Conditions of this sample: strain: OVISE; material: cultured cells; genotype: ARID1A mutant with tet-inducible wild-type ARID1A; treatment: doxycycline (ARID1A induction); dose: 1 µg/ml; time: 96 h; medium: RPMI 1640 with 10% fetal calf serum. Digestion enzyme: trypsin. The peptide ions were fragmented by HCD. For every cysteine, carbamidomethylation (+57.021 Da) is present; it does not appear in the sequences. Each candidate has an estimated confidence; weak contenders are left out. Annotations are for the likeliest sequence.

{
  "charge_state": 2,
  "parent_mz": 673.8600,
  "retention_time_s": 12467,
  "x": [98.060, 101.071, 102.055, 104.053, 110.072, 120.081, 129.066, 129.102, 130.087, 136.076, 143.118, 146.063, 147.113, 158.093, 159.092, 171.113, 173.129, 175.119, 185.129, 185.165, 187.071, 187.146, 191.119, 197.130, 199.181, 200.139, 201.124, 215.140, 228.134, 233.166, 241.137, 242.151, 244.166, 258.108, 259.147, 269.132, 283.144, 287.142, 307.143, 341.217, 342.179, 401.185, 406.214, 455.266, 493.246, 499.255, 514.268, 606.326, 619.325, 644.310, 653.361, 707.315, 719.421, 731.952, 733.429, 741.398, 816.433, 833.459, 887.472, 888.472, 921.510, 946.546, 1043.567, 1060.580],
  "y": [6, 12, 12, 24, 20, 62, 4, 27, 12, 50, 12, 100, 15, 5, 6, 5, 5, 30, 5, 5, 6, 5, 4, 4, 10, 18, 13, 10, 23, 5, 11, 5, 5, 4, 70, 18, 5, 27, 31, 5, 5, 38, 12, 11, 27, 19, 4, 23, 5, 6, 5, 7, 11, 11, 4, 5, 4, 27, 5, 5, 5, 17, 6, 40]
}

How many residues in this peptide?
It has 11 residues.

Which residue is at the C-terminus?
Lysine, i.e. K.

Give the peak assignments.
{"y(1)+ +K": 147.11, "y(2)+ +C": 307.14, "y(3)+ +V": 406.21, "y(4)+ +S": 493.25, "y(5)+ +L": 606.33, "y(6)+ +I": 719.42, "y(7)+ +N": 833.46, "y(8)+ +I": 946.55, "y(9)+ +N": 1060.58, "b(2)+ +(ac)-MI": 287.14, "b(3)+ +N": 401.19, "b(4)+ +I": 514.27, "b(6)+ +NI": 741.40, "y(1)-H2O+": 129.10, "y(1)-NH3+": 130.09, "y(7)-NH3+": 816.43, "y(9)-NH3+": 1043.57, "b(2)-H2O+": 269.13, "a(1)+": 146.06, "a(2)+": 259.15, "int LS-CO": 173.13, "int IN-CO": 200.14, "int LS": 201.12, "int IN": 228.13, "int INI": 341.22, "int NIN": 342.18, "int ININ": 455.27, "immonium M": 104.05}

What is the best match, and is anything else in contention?
(ac)-MININILSVCK [near certain]

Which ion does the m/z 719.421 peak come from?
That peak, m/z 719.421, is y(6)+: the last 6 residues (ILSVCK), charge 1+.